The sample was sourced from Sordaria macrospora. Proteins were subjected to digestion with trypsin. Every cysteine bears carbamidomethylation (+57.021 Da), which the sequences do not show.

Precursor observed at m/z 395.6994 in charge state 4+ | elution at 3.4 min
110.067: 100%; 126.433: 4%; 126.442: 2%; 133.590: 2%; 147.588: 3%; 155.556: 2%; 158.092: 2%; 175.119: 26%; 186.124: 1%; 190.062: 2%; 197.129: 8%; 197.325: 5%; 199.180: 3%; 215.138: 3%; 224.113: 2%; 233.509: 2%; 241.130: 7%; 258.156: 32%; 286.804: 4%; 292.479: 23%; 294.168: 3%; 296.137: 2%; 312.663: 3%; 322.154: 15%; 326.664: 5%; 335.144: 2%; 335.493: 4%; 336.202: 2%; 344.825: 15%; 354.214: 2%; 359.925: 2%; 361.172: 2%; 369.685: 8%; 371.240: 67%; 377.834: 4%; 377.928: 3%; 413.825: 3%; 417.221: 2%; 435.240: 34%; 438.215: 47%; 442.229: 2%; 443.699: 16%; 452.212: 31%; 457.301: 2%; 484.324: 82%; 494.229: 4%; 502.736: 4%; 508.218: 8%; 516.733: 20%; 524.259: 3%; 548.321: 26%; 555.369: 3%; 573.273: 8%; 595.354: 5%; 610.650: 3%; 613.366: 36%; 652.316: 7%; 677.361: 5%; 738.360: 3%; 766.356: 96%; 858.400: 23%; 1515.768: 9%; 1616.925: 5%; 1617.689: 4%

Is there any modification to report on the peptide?
Yes, modified as follows: oxidation on M11.

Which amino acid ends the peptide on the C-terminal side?
R = arginine.

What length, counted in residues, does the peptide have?
Number of residues: 12.

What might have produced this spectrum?
HRETQNHELLM(+15.99)R (almost certain, 99%)

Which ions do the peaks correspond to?
175.119 is y1 | 322.154 is y2 | 435.240 is y3 | 548.321 is y4 | 677.361 is y5 | 294.168 is b2 | 147.588 is b2^2 | 524.259 is b4 | 652.316 is b5 | 326.664 is b5^2 | 766.356 is b6 | 452.212 is b7^2 | 516.733 is b8^2 | 344.825 is b8^3 | 573.273 is b9^2 | 158.092 is y1-17 | 258.156 is y2-64 | 371.240 is y3-64 | 484.324 is y4-64 | 613.366 is y5-64 | 443.699 is b7-17^2 | 508.218 is b8-17^2 | 738.360 is a6